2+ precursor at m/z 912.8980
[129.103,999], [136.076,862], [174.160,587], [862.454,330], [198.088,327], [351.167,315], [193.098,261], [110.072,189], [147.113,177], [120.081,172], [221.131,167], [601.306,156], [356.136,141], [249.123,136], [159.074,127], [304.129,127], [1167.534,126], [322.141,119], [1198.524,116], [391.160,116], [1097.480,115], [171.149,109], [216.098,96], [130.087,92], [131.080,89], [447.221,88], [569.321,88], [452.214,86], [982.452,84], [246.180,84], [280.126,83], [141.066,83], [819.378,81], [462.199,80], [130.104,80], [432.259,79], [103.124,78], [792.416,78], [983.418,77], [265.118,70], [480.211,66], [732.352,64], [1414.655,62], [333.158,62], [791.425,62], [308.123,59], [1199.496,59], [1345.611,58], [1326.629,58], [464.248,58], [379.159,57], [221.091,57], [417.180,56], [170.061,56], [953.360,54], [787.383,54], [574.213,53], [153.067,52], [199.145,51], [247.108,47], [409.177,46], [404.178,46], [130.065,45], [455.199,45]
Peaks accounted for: imm. H 110.072; imm. F 120.081; y1-H2O 129.103; y1-NH3 130.087; a2 131.080; imm. Y 136.076; b2-H2O 141.066; y1 147.113; b2 159.074; b3-H2O 198.088; b3 216.098; y2 246.180; int GYT-H2O 304.129; int SGY 308.123; int GYT 322.141; a4 351.167; b4 379.159; y3-NH3 447.221; a5 452.214; b5-H2O 462.199; y3 464.248; b5 480.211; int AM(+15.99)HW(+31.99) 574.213; y4 601.306; y6 819.378; y7 982.452; y8 1097.480; y9 1198.524; y10 1345.611
Peptide: ASGYTFTDYAM(+15.99)HW(+31.99)VK
Estimated confidence: very likely
Not ruled out: none in contention
Mods: oxidation on M11 and dioxidation on W13; Formula: C83H113N19O26S; Mass error: -0.6 ppm; Matched intensity: 58%; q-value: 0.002; Measured neutral mass: 1823.781 Da; Order not fixed by the main ion series: A1-S2, A10-M11

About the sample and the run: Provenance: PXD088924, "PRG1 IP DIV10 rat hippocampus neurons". The origin of the sample is Rattus norvegicus. Sample details: material: primary hippocampal neurons, immunoprecipitate; time: 10 days in vitro. Cleaved with trypsin. Mass spectrometer: Q Exactive HF-X. The software merged each recognised isotope cluster into one peak at charge 1.